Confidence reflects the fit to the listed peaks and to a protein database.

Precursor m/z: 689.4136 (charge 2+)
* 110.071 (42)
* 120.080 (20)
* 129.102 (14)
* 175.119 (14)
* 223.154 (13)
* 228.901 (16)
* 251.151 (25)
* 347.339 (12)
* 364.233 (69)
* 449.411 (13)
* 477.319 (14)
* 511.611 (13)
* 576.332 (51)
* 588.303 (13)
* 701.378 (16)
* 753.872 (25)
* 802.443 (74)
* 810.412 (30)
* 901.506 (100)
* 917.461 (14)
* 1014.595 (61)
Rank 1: ILHLVTLVANER, very high, 99%
Modifications: none; Elemental formula: C62H108N18O17; Share of listed intensity explained: 73%; Protein: Carbon monoxide dehydrogenase (cooS, A0A4P9CC47); Location: 529-540; Residues the ladder does not order: T6-L7, V8-E11
Matched peaks: 110.071 = immonium H, 175.119 = y1, 223.154 = int. LH-CO, 251.151 = int. LH, 364.233 = b3, 477.319 = b4, 576.332 = y10 2+, 588.303 = y5, 802.443 = y7, 901.506 = y8, 1014.595 = y9

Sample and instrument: Sample organism: Eubacterium maltosivorans. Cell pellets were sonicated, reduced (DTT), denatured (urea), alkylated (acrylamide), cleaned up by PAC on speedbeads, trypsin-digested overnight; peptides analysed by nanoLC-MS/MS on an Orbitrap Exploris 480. Experimental condition: material: cells; medium: basal medium with 2.5 g/L peptone and 2.5 g/L yeast extract; time: late exponential phase. Digested with trypsin. Fragmentation was carried out by HCD, with Orbitrap Exploris 480 as the instrument.